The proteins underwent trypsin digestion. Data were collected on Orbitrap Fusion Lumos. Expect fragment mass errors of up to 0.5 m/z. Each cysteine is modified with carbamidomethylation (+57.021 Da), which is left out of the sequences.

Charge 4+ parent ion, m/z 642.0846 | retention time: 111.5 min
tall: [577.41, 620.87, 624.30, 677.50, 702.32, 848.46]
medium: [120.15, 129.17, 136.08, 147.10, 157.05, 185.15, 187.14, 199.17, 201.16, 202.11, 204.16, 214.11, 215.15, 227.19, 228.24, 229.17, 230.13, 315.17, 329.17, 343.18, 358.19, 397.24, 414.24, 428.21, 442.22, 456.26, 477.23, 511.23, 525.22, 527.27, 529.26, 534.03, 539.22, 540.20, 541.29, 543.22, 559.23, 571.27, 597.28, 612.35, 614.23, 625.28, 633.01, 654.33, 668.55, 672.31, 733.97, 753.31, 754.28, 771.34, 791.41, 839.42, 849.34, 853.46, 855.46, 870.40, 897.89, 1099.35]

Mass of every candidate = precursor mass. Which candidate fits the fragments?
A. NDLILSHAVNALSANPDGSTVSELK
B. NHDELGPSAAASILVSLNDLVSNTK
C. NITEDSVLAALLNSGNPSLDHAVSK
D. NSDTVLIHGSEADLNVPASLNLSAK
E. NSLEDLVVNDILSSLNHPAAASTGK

The peptide is NSLEDLVVNDILSSLNHPAAASTGK (E). Matched b and y ions per candidate: 6 for A, 1 for B, 7 for C, 6 for D and 21 for E.

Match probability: 99%
Fragment matches: y1 147.10 | y2 204.16 | y8 702.32 | y9 839.42 | y10++ 477.23 | y12++ 577.41 | y13++ 620.87 | y14++ 677.50 | y15++ 733.97 | y16++ 791.41 | y17++ 848.46 | y18++ 897.89 | b3 315.17 | b5 559.23 | b6 672.31 | b7 771.34 | b8 870.40 | y2-NH3 187.14 | b8-NH3 853.46 | b6-H2O or b12-H2O++ 654.33